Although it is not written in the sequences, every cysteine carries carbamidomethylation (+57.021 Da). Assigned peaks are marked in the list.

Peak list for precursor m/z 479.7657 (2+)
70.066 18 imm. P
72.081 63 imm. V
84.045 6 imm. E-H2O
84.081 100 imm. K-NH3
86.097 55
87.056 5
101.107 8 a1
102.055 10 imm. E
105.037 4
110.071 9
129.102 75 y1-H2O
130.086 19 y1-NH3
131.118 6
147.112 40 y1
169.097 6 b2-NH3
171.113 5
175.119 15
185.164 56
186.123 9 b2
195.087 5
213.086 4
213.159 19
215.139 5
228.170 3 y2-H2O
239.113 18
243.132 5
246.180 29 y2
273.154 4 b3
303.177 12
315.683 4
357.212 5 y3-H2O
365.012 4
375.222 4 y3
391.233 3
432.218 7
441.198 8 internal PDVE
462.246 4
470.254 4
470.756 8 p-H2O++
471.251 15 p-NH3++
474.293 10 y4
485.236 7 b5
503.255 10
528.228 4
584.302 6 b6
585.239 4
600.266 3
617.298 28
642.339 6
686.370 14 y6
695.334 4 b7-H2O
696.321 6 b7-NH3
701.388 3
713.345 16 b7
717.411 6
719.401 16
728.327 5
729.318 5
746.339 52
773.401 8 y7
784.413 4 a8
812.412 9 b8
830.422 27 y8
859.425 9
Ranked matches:
#1 KGSPDVEVK	99%
Mods: none
Chemical formula: C41H71N11O15
Monoisotopic mass: 957.5131 Da
Precursor error: +3.9 ppm
Backbone bonds with an ion: 7 of 8
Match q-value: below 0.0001
Source protein: Signal regulatory protein alpha (SIRPA, A0A5F7ZDV7)
Residues: 416-424
Precursor neutral mass: 957.517 Da
Order taken from the database: P4-D5
Likely interfering peptide: VLENAEGAR/2 at m/z 479.75, with y1 175.119, b2 213.159, y3 303.177, y4 432.218, y5 503.255, y6 617.298, y7 746.339, y8 859.425

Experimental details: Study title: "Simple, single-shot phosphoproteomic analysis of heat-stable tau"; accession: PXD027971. The study covers Macaca mulatta and Rattus norvegicus. Sample details: material: dorsolateral prefrontal cortex; time: 25.3 years of age; age group: aged; extract: heat-stable fraction, total lysate (unenriched). Digestion: trypsin. Spectrometer: Q Exactive.